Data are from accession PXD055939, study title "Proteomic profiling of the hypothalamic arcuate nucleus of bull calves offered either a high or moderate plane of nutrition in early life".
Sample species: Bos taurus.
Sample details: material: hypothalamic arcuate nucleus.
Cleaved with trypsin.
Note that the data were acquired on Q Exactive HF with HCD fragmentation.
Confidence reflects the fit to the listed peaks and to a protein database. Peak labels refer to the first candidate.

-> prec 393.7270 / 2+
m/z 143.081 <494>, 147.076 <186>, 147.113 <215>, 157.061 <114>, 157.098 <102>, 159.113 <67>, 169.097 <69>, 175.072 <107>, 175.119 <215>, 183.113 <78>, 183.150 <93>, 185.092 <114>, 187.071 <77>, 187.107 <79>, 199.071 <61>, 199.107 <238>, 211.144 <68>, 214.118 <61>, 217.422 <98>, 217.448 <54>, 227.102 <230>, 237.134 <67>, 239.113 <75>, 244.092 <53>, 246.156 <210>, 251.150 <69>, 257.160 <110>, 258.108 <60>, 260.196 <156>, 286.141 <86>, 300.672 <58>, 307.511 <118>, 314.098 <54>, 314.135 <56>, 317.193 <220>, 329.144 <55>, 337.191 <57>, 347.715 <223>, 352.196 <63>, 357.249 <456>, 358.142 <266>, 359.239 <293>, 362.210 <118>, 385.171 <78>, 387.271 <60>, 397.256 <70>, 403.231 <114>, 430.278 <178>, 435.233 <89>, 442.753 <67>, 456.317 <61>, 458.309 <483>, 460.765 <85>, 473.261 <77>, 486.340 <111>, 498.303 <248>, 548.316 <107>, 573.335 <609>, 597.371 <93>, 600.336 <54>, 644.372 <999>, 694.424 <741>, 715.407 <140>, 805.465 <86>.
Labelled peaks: 143.081: b2, 175.119: y1, 214.118: b3, 246.156: y2, 258.108: int AAD, 286.141: int ADV, 329.144: b4, 359.239: y3, 458.309: y4, 573.335: y5, 644.372: y6, 715.407: y7
Rank 1: AAADVIAR
Confidence in the match: very strong
Other contenders: -
Modified residues: none
Molecular formula: C33H59N11O11
Theoretical neutral mass: 785.4396 Da
Precursor mass error: -0.1 ppm
Explained intensity: 36%
Protein match: Dihydropyrimidinase-related protein 4 (DPYSL4, A2VDS7)
Location: 259-266
Precursor neutral mass: 785.439 Da
Order not fixed by the main ion series: none
Probable second peptide in the scan: SSSPEPVTHLK, charge 3, m/z 394.54; its peaks: 147.113: y1, 175.072: b2, 260.196: y2, 397.256: y3, 498.303: y4, 597.371: y5, 694.424: y6